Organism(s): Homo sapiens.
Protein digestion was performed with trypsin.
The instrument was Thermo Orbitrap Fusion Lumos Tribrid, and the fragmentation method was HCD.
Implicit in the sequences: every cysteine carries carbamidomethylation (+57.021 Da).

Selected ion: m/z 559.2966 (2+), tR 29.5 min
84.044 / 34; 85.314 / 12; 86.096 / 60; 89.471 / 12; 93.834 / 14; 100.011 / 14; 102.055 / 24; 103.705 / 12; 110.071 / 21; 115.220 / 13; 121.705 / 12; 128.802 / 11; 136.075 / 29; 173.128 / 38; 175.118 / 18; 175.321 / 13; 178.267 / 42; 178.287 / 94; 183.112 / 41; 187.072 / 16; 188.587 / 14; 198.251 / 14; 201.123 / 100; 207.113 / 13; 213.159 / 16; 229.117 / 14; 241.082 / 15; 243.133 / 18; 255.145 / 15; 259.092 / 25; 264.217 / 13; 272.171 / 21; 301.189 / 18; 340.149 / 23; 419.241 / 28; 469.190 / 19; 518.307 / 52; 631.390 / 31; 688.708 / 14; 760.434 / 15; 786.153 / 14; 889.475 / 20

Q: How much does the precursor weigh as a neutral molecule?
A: 1116.579 Da, obtained as 2 × (m/z − 1.00728).

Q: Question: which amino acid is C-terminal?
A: R (arginine).

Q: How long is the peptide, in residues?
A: Residues: 9.

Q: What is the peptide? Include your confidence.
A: EVEEIVFPR 0.99

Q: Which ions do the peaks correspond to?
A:
201.123,a2
86.096,imm. L/I
518.307,y4
84.044,imm. E-H2O
631.390,y5
419.241,y3
259.092,internal EE
102.055,a1
340.149,b3-H2O
272.171,y2
889.475,y7
469.190,b4-H2O
175.118,y1
243.133,internal EI
213.159,internal IV
241.082,internal EE-H2O
760.434,y6
255.145,y2-NH3
229.117,b2

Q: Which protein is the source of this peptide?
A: Cadherin-2 (CDH2, P19022), residues 137 to 145.

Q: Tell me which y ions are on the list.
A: y1, y2, y3, y4, y5, y6 and y7.

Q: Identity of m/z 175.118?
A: Assignment for m/z 175.118: y1, i.e. the last residue (R), charge 1+.